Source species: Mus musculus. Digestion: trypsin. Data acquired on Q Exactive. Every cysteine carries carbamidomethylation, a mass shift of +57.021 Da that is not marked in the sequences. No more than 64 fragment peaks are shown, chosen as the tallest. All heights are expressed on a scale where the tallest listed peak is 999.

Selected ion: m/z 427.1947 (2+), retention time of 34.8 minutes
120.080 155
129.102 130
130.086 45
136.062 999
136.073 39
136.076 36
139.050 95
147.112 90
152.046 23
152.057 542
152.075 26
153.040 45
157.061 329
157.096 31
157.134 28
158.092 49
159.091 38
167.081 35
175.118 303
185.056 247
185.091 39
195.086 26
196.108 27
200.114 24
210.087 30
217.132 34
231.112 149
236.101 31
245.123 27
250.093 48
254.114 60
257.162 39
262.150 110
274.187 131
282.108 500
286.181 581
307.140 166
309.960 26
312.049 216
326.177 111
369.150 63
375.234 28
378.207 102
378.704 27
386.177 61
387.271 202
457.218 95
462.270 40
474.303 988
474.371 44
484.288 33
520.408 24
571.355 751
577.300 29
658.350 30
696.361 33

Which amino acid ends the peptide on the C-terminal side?
R, arginine.

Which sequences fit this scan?
S(ph)DPSIVR [0.99]

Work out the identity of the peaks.
175.118: y(1)
274.187: y(2)
387.271: y(3)
474.303: y(4)
571.355: y(5)
286.181: y(5) 2+
158.092: y(1)-NH3
257.162: y(2)-NH3
185.056: b(2)-H3PO4
282.108: b(3)-H3PO4
378.207: precursor-H3PO4 2+
157.096: int. PS-CO
167.081: int. PS-H2O
185.091: int. PS